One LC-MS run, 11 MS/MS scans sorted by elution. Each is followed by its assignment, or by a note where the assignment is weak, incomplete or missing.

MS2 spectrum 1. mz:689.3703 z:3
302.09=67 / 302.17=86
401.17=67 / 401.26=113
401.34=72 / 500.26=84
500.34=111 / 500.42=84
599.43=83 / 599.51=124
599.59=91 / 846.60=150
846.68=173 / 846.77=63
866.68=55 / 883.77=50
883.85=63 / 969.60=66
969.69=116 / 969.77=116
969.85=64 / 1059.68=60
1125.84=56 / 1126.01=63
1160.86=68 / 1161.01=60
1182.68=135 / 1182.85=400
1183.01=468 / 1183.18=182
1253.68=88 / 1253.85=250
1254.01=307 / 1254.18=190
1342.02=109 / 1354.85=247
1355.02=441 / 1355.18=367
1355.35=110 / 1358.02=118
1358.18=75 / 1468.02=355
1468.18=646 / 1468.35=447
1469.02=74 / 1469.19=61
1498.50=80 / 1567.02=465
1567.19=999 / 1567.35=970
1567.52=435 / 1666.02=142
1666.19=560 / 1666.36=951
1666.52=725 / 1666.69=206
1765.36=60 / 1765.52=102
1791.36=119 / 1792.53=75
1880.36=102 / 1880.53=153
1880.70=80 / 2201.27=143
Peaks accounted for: 302.17 [b3], 401.26 [b4], 500.34 [b5], 599.51 [b6], 866.68 [b9-H2O], 969.69 [y8], 1126.01 [y9], 1183.01 [y10], 1254.01 [y11], 1355.02 [y12], 1468.18 [y13], 1567.19 [y14], 1666.36 [y15], 1765.36 [y16], 1791.36 [b17], 1792.53 [b17 iso1], 1880.53 [y17]
Leading candidate: DADVVVITAGRPQKPGE(cam)TR (outside chance) or DADVVVITAGRPQK(cam)PGETR (outside chance)
Observed mass: 2065.089 Da

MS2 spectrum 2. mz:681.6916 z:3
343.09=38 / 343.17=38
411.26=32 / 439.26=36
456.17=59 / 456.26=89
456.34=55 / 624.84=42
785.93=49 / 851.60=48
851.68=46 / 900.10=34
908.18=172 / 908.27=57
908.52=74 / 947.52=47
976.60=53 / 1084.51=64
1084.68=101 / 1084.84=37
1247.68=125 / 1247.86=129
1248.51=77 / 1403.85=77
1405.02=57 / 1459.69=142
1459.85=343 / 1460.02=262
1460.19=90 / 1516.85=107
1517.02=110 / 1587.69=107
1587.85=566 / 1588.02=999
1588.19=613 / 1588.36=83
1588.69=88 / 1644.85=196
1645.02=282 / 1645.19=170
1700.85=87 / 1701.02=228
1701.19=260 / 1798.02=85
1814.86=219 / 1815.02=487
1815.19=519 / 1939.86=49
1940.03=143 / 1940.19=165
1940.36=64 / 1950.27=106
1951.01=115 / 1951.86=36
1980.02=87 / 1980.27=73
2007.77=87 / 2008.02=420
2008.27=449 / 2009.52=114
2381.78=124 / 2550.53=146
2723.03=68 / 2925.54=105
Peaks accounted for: no ion series assigned
Leading candidate: no reliable match
Observed mass: 2042.053 Da

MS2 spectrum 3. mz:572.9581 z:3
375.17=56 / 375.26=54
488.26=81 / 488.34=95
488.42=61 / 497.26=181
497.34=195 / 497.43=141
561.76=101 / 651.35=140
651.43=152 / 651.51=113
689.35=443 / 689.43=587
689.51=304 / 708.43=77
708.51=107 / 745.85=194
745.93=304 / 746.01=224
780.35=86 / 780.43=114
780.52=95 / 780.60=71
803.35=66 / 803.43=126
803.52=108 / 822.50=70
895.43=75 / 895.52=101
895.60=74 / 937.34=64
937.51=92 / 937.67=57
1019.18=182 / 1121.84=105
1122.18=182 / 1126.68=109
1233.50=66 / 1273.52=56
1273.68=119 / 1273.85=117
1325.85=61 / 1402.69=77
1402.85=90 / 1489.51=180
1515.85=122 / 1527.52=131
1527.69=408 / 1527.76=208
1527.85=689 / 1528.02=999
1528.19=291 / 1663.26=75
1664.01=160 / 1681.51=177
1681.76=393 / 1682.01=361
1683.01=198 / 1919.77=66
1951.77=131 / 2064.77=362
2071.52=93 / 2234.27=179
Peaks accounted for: 375.17 [y3], 488.34 [y4], 497.34 [b4], 651.43 [y5], 708.51 [b6], 780.43 [y6], 822.50 [b7], 895.52 [y7], 937.51 [b8], 1325.85 [b11-NH3]
Leading candidate: HIVFPNNDEYLDIK (probable)
Theoretical neutral mass: 1715.8519 Da
Observed mass: 1715.852 Da

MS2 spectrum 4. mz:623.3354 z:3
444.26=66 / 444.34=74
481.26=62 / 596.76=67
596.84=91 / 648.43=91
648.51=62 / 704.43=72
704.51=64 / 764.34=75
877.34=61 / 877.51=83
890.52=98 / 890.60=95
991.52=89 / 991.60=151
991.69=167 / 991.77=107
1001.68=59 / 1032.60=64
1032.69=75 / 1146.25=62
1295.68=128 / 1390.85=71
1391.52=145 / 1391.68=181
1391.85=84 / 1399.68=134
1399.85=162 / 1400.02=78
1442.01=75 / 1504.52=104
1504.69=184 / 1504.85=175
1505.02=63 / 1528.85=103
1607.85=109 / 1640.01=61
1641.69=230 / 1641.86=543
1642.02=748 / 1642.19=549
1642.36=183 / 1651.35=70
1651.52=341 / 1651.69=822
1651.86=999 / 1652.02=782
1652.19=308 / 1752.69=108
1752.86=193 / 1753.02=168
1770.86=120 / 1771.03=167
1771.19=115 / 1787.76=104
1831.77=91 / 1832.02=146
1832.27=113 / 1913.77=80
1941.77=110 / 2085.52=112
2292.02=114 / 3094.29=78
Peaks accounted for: 648.43 [y5], 764.34 [b7], 877.51 [b8], 890.52 [y7], 991.69 [y8], 1399.85 [y12], 1528.85 [y13], 1642.02 [y14], 1753.02 [y15-H2O], 1771.03 [y15]
Leading candidate: PEIETHGITNQFQLIK (uncertain)
Observed mass: 1866.984 Da

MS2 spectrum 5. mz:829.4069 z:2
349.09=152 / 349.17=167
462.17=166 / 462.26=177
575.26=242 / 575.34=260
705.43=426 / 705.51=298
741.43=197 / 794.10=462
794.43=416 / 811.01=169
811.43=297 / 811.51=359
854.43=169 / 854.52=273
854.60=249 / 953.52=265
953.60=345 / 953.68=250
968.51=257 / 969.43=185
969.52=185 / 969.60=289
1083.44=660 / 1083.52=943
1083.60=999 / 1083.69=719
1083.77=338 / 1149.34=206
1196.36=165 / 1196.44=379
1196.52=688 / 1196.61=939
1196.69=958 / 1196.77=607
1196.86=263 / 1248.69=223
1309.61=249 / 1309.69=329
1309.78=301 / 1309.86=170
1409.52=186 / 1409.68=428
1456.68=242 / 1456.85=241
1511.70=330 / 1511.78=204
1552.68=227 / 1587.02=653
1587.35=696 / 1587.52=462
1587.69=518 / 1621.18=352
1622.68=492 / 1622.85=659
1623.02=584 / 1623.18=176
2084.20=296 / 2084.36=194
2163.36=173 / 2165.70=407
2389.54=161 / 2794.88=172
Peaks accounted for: 349.17 [b3], 462.26 [b4], 575.34 [b5], 854.52 [y8], 969.60 [y9], 1083.60 [y10], 1196.69 [y11], 1309.69 [y12], 1456.68 [y13], 1511.70 [b14], 1552.68 [y14-H2O]
Leading candidate: SNFILNDSSN(deam)SAFIK (favoured)
Observed mass: 1656.799 Da

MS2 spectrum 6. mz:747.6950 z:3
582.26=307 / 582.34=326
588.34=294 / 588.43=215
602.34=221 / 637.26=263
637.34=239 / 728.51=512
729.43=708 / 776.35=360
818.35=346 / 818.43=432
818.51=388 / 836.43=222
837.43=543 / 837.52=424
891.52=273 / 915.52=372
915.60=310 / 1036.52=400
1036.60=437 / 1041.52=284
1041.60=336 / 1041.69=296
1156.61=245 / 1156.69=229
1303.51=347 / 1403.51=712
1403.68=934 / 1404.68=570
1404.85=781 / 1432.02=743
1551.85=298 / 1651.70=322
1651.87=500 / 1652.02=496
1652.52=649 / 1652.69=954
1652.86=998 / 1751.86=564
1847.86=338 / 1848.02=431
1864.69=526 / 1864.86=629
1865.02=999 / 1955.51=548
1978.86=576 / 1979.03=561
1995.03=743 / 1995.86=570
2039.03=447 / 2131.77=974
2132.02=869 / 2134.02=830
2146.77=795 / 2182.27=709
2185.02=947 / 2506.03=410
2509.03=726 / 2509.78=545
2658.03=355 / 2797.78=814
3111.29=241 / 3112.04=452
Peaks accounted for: 588.34 [b5], 602.34 [y5], 818.51 [b7-H2O], 836.43 [b7], 1403.68 [y12], 1404.68 [y12 iso1], 1651.87 [y14], 1751.86 [b15], 1865.02 [b16], 1978.86 [b17]
Leading candidate: LIDFVTFSQDENNNNINNK selected as M+2 (uncertain)
Observed mass: 2240.063 Da (M+2 peak)

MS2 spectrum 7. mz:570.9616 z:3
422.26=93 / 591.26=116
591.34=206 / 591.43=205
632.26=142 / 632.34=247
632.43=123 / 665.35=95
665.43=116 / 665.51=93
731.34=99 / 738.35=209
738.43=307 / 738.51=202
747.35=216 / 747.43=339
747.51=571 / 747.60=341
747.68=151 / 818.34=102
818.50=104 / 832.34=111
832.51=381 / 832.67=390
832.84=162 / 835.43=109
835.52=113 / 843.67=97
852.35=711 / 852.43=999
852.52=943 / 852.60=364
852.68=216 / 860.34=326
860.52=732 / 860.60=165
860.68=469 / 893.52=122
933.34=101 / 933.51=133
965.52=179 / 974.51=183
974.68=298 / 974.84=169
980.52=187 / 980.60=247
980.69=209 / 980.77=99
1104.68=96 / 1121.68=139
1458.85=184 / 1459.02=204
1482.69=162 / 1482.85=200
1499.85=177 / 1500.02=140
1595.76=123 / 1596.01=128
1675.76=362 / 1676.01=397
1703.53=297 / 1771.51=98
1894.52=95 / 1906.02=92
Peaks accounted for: 632.34 [b5], 665.43 [y5], 731.34 [b6], 818.50 [b7], 893.52 [y7], 933.51 [b8], 980.60 [y8], 1459.02 [y12], 1596.01 [y13]
Leading candidate: DHIEHVSDLLEYLK (uncertain)
Observed mass: 1709.863 Da

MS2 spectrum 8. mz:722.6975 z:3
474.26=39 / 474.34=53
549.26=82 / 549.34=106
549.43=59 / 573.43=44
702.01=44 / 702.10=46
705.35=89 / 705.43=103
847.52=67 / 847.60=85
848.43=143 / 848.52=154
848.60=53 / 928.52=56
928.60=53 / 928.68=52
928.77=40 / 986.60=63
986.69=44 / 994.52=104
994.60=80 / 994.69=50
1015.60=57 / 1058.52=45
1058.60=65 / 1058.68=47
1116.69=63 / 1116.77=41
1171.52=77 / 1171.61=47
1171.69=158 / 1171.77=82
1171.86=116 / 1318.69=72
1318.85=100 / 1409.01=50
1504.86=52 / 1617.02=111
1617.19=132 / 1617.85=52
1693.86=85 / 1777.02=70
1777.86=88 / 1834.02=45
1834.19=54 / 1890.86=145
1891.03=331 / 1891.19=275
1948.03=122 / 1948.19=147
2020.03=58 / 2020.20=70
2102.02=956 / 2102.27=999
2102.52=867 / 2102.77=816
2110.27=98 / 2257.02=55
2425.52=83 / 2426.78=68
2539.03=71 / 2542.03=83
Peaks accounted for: 549.34 [y4], 848.52 [y7], 1058.60 [b11], 1171.69 [b12], 1318.85 [b13], 1777.86 [b17], 1891.03 [b18], 2020.20 [b19]
Leading candidate: IASSIGDQQSALFGQ(deam)LC(cam)LEK (outside chance)
Observed mass: 2165.071 Da

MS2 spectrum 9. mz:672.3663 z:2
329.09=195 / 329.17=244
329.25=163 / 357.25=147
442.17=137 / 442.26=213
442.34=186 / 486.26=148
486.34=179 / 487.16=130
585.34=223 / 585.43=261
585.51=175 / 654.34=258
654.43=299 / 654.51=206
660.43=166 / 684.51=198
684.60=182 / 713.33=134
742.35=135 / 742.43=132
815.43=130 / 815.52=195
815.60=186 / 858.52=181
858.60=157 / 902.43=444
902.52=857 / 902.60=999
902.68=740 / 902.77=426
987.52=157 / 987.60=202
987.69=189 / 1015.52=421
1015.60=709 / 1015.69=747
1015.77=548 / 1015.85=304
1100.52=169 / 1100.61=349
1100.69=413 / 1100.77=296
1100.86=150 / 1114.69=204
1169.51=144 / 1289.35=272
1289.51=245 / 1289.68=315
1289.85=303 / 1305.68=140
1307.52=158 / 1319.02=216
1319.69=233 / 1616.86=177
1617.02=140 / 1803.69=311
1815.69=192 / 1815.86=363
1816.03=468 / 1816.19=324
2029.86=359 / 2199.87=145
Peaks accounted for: 329.17 [b3], 357.25 [y3], 442.26 [b4], 486.34 [y4], 585.43 [y5], 660.43 [b6], 684.51 [y6], 742.35 [b7-NH3], 815.52 [y7], 858.52 [b8], 902.60 [y8], 987.60 [b9], 1015.69 [y9], 1100.69 [b10], 1114.69 [y10]
Leading candidate: NN(deam)VISMVVEIPK (favoured) or N(deam)NVISMVVEIPK (outside chance)
Observed mass: 1342.718 Da

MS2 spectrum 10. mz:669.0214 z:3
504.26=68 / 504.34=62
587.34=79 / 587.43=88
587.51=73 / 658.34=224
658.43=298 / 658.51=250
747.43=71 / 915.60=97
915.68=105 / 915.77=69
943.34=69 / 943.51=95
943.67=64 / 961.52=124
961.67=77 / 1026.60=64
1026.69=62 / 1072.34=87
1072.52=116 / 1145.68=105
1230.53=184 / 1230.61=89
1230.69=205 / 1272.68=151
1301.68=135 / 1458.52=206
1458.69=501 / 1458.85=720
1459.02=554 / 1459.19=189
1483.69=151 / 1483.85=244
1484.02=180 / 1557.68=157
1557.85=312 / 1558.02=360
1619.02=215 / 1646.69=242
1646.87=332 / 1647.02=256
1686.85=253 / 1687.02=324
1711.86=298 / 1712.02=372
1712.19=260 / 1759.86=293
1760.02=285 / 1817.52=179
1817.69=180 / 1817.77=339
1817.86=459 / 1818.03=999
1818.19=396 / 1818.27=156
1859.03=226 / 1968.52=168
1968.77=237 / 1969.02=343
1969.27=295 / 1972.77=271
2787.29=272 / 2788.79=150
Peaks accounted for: 504.26 [b4], 587.43 [y5], 658.51 [y6], 747.43 [b7], 915.68 [y9], 943.51 [b9-H2O], 961.52 [b9], 1026.60 [y10-H2O], 1072.52 [b10-H2O], 1145.68 [y11], 1230.69 [b12-H2O], 1483.85 [y15-H2O], 1646.87 [b16], 1759.86 [b17], 1859.03 [b18]
Leading candidate: (cam)-FADIGEGLTEGTVAEVLVK (favoured)
Observed mass: 2004.042 Da

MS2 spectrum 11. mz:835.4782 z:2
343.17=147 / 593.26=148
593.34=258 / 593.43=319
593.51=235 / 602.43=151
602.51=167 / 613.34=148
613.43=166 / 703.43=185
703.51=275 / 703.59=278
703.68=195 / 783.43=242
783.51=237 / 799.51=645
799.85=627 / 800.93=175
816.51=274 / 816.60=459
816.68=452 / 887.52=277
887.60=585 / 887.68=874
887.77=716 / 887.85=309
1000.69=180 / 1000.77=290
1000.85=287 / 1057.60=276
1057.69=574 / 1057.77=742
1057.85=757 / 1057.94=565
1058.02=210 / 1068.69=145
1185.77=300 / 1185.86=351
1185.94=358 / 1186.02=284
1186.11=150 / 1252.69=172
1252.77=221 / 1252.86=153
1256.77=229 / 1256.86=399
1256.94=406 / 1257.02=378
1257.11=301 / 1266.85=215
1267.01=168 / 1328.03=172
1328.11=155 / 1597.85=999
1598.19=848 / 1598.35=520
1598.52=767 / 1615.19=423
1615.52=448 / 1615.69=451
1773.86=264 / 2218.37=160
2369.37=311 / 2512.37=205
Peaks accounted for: 343.17 [b3], 593.43 [y12²⁺], 602.51 [y6], 613.43 [b6], 703.59 [y7], 783.43 [b8], 816.60 [y8], 887.68 [y9], 1000.77 [y10], 1057.85 [y11], 1068.69 [b11], 1185.94 [y12], 1252.77 [b13], 1256.94 [y13], 1328.03 [y14]
Leading candidate: NDLAAQGIALTALSLAK (probable)
Theoretical neutral mass: 1668.9410 Da
Observed mass: 1668.942 Da

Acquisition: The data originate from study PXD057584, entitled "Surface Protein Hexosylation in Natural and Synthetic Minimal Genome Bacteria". The study covers Mycoplasmoides genitalium G37 and Mycoplasma mycoides subsp. capri str. GM12. Conditions of this sample: strain: JCVI-Syn3A; material: membrane-enriched cell fraction; genotype: synthetic minimal genome; medium: SP4 medium with 3 mg/mL maltose; time: stationary phase; extract: trypsin/Lys-C digest, C18 cleanup. For digestion, trypsin was used. For these measurements the instrument was LTQ Orbitrap Velos Pro. Fragment tolerance: 0.5 m/z.